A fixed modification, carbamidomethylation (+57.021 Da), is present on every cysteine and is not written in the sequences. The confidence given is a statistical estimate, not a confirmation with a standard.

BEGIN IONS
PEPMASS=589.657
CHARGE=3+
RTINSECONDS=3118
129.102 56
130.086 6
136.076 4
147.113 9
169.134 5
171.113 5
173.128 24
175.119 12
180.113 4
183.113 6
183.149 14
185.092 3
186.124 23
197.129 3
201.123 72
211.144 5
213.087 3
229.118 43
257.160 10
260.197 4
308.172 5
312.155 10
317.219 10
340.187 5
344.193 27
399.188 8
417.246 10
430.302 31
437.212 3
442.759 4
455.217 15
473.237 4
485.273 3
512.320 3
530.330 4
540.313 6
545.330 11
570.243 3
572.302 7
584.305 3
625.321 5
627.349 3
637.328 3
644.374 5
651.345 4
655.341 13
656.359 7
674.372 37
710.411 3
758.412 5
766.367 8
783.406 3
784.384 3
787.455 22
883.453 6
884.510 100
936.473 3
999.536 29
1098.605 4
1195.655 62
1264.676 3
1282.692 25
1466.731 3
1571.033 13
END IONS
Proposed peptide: VEAGKSPVDPIEDLGLK (very strong)
Modified residues: none; Share of listed intensity explained: 82%; Cleavages seen: 13 of 16; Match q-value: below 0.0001
Annotated peaks: 129.102 y1-H2O, 130.086 y1-NH3, 147.113 y1, 169.134 int(PV-CO), 171.113 int(LG), 183.149 int(PI-CO), 185.092 int(SP), 186.124 int(GK), 197.129 int(PV), 201.123 a2, 211.144 int(PI), 213.087 int(DP), 229.118 b2, 257.160 int(AGK), 260.197 y2, 312.155 int(PVD), 317.219 y3, 340.187 int(PIE), 344.193 int(AGKS), 399.188 int(SPVD), 430.302 y4, 442.759 y8 2+, 455.217 int(DPIE), 485.273 b5, 545.330 y5, 572.302 b6, 625.321 int(PIEDLG), 651.345 b7-H2O, 656.359 y6-H2O, 674.372 y6, 787.455 y7, 883.453 b9, 884.510 y8, 999.536 y9, 1098.605 y10, 1195.655 y11, 1264.676 y12-H2O, 1282.692 y12

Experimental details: The sample analysed here came from Schistosoma mansoni. Sample details: material: esophageal fragment; time: adult, 45 days after mouse infection. Enzyme used for proteolysis: trypsin.